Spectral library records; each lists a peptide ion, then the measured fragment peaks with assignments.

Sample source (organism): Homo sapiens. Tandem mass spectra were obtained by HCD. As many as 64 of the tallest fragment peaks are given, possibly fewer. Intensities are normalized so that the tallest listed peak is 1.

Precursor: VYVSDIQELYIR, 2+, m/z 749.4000
- m/z 101.071 (I=0.077) "Imm-Q"
- m/z 120.081 (I=0.924)
- m/z 129.103 (I=0.156)
- m/z 130.065 (I=0.168)
- m/z 136.076 (I=0.825) "Imm-Y"
- m/z 137.116 (I=0.080)
- m/z 143.118 (I=0.162)
- m/z 147.112 (I=0.066)
- m/z 155.127 (I=0.142)
- m/z 158.092 (I=0.180) "y(1)-17"
- m/z 159.091 (I=0.185)
- m/z 171.113 (I=0.183)
- m/z 171.149 (I=0.071)
- m/z 173.129 (I=0.064)
- m/z 175.119 (I=0.168) "y(1)"
- m/z 183.149 (I=0.367)
- m/z 185.128 (I=0.148)
- m/z 185.166 (I=0.072)
- m/z 186.087 (I=0.257)
- m/z 186.123 (I=0.083)
- m/z 187.108 (I=0.075)
- m/z 187.143 (I=0.168)
- m/z 201.123 (I=0.168)
- m/z 211.144 (I=0.278)
- m/z 213.160 (I=0.067)
- m/z 215.139 (I=0.090)
- m/z 235.143 (I=0.775) "a(2)"
- m/z 242.149 (I=0.174)
- m/z 263.139 (I=1.000) "b(2)"
- m/z 276.134 (I=0.065)
- m/z 306.160 (I=0.074)
- m/z 310.175 (I=0.066)
- m/z 333.156 (I=0.435)
- m/z 362.210 (I=0.073) "b(3)"
- m/z 451.264 (I=0.070) "y(3)"
- m/z 564.347 (I=0.070) "y(4)"
- m/z 581.325 (I=0.162)
- m/z 634.825 (I=0.293)
- m/z 693.391 (I=0.167) "y(5)"
- m/z 696.350 (I=0.240)
- m/z 795.418 (I=0.187)
- m/z 821.450 (I=0.381) "y(6)"
- m/z 847.404 (I=0.079)
- m/z 864.448 (I=0.379)
- m/z 874.414 (I=0.069)
- m/z 914.429 (I=0.168)
- m/z 915.415 (I=0.162)
- m/z 922.493 (I=0.154)
- m/z 934.526 (I=0.184) "y(7)"
- m/z 945.424 (I=0.090)
- m/z 975.473 (I=0.069)
- m/z 978.474 (I=0.219)
- m/z 979.493 (I=0.066)
- m/z 1014.484 (I=0.134)
- m/z 1025.573 (I=0.156)
- m/z 1035.522 (I=0.090)
- m/z 1037.529 (I=0.075)
- m/z 1049.546 (I=0.187) "y(8)"
- m/z 1058.513 (I=0.325)
- m/z 1059.502 (I=0.177)
- m/z 1136.592 (I=0.925) "y(9)"
- m/z 1164.556 (I=0.244)
- m/z 1210.633 (I=0.084)
- m/z 1235.665 (I=0.595) "y(10)"
ID confidence: 0.99